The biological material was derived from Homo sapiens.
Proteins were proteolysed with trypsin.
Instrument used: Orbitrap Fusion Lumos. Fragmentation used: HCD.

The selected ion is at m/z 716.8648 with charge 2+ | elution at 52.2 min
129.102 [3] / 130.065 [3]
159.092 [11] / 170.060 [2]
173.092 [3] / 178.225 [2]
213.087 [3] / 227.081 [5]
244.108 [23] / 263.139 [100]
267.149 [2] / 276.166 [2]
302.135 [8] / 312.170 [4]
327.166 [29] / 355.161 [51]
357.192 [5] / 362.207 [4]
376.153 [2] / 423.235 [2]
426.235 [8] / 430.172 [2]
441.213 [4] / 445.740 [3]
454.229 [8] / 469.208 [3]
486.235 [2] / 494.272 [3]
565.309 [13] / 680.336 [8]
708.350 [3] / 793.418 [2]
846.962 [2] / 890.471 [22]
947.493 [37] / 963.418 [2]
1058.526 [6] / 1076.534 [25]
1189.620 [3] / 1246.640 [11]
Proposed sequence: WGIEGPIDAAFTR 0.99
Calculated monoisotopic mass: 1431.7147 Da | Error: +0.3 ppm | Intensity explained: 42% | Source protein: Vitronectin (VTN, P04004) | Taxon: Homo sapiens | Neutral mass: 1431.715 Da | Termini: one end was not made by the enzyme | Residues whose order the peaks leave open: T12-R13
Labelled peaks:
- y2 +TR, 276.166
- y3 +F, 423.235
- y4 +A, 494.272
- y5 +A, 565.309
- y6 +D, 680.336
- y7 +I, 793.418
- y8 +P, 890.471
- y8^2+, 445.740
- y9 +G, 947.493
- y10 +E, 1076.534
- y11 +I, 1189.620
- y12 +G, 1246.640
- b2 +WG, 244.108
- b3 +I, 357.192
- b4 +E, 486.235
- y10-18, 1058.526
- precursor-17^2+, 708.350
- Imm-W, 159.092